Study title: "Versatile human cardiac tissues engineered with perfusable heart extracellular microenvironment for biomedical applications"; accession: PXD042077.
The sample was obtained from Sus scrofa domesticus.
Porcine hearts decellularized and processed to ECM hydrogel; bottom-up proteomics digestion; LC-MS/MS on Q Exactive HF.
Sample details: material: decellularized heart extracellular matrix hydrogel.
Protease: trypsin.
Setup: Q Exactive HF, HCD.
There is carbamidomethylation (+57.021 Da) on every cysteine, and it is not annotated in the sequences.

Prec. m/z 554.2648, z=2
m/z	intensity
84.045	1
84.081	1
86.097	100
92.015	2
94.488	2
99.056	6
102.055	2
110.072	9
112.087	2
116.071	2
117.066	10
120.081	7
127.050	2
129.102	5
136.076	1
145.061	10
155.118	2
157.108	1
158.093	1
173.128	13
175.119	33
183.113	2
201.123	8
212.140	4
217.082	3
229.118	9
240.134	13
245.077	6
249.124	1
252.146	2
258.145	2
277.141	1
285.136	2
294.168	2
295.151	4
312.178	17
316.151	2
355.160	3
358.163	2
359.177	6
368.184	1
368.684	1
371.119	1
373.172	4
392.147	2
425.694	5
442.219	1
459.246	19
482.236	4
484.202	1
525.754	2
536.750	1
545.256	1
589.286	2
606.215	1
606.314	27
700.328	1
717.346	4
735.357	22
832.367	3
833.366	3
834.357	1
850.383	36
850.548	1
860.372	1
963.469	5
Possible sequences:
- GSLDEFFHR | 0.99
PTMs: none | Calculated monoisotopic mass: 1106.5145 Da | Precursor mass error: +0.5 ppm | Matched intensity: 91% | Backbone bonds with an ion: 8 of 8 | Neutral mass: 1106.515 Da | Residues whose order the peaks leave open: none
Fragment assignments: Imm-E-H2O at 84.045, Imm-L/I at 86.097, Imm-E at 102.055, Imm-H at 110.072, Imm-R-NH3 at 112.087, a2 at 117.066, Imm-F at 120.081, b2-H2O at 127.050, b2 at 145.061, y1-H2O at 157.108, y1-NH3 at 158.093, internal SL-CO at 173.128, y1 at 175.119, internal SL-H2O at 183.113, internal SL at 201.123, internal DE-CO at 217.082, internal LD at 229.118, b3-H2O at 240.134, internal DE at 245.077, b3 at 258.145, internal FH at 285.136, y2-H2O at 294.168, y2-NH3 at 295.151, y2 at 312.178, internal SLD at 316.151, b4-H2O at 355.160, internal LDE at 358.163, y5-H2O++ at 359.177, y5++ at 368.184, b4 at 373.172, internal DEF at 392.147, y6++ at 425.694, y3-NH3 at 442.219, y3 at 459.246, y7++ at 482.236, b5-H2O at 484.202, y8++ at 525.754, prec-H2O++ at 545.256, y4-NH3 at 589.286, y4 at 606.314, y5-H2O at 717.346, y5 at 735.357, y6-H2O at 832.367, y6 at 850.383, y7 at 963.469